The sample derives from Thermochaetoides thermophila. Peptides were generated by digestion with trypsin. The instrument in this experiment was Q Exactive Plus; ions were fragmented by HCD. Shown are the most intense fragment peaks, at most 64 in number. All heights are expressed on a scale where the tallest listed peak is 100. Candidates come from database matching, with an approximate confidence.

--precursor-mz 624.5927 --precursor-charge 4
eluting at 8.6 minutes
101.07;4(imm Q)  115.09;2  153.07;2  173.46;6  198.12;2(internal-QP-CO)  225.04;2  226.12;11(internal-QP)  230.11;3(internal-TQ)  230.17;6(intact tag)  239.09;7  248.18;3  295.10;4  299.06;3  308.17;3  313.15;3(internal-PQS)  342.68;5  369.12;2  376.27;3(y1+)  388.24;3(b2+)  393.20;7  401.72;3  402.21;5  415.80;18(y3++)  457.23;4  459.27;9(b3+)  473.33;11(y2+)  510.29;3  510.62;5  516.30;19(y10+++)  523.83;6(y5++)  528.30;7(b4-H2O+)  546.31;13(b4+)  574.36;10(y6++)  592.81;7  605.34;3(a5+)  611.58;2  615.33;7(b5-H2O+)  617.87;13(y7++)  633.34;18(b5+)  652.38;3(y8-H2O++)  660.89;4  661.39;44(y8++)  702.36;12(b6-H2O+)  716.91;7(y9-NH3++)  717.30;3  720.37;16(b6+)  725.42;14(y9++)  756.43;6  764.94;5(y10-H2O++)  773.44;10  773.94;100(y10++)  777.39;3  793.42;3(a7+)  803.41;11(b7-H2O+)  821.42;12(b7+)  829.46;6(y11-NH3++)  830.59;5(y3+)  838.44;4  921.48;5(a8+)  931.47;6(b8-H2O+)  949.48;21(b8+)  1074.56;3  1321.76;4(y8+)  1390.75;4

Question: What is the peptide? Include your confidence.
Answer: {"[TMT6plex]-SAASSSTQPQSSTTDK[TMT6plex]PK[TMT6plex]": 0.99}